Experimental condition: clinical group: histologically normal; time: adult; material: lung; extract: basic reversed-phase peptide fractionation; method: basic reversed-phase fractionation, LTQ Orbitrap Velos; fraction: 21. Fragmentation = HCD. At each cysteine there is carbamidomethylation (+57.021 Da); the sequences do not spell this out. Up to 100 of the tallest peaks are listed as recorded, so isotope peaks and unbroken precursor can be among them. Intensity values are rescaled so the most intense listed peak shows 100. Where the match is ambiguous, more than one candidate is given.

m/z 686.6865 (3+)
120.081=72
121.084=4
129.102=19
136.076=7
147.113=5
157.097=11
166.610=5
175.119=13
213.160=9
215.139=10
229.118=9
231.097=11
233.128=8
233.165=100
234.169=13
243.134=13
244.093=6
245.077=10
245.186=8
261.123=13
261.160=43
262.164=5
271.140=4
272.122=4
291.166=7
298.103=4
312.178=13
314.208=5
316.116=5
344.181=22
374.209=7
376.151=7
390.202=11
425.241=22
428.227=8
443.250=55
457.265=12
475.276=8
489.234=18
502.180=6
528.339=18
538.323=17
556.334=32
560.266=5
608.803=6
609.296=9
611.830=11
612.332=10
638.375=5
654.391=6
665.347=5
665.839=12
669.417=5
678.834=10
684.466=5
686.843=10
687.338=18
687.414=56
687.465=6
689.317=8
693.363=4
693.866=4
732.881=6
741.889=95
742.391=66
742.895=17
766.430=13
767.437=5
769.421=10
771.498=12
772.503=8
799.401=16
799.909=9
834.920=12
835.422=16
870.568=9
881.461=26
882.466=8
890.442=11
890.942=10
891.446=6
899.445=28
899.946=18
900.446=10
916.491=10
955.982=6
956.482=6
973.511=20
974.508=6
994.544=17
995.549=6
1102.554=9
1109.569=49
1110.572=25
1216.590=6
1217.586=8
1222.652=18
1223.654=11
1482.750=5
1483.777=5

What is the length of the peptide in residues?
A total of 17 residues.

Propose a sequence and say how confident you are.
- FLEADPYIDIDQNVLHR (prob. 99%)

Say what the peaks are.
y1 175.119
y2 312.178
y5 638.375
y6 766.430
y7 881.461
y8 994.544
y9 1109.569
y10 1222.652
y10 2+ 611.830
y11 2+ 693.363
y12 2+ 741.889
y13 2+ 799.401
y14 2+ 834.920
y15 2+ 899.445
y16 2+ 955.982
b2 261.160
b3 390.202
y12-H2O 2+ 732.881
y15-H2O 2+ 890.442
a2 233.165
int(VL) 213.160
int(LE-CO) 215.139
int(ID) 229.118
int(PY-CO) 233.128
int(LE) 243.134
int(DQ) 244.093
int(PY) 261.123
int(EAD-H2O) 298.103
int(EAD) 316.116
int(PYI) 374.209
int(DPY) 376.151
int(DPYI) 489.234
immonium F 120.081
immonium Y 136.076
immonium F 13C 121.084
a2 13C 234.169
b2 13C 262.164
y10 2+ 13C 612.332
y11 2+ 13C 693.866
y12 2+ 13C 742.391
y12 2+ 13C2 742.895
y6 13C 767.437
y13 2+ 13C 799.909
y14 2+ 13C 835.422
y7 13C 882.466
y15-H2O 2+ 13C 890.942
y15-H2O 2+ 13C2 891.446
y15 2+ 13C 899.946
y15 2+ 13C2 900.446
y16 2+ 13C 956.482
y8 13C 995.549
y9 13C 1110.572
y10 13C 1223.654

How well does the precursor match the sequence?
Theory gives m/z 686.6812; the error is then +7.7 ppm.

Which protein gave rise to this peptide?
CD109 antigen (CD109, Q6YHK3), residues 996 to 1012.

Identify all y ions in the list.
y1, y2, y5, y6, y7, y8, y9, y10, y11, y12, y13, y14, y15 and y16.

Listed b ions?
b2 and b3.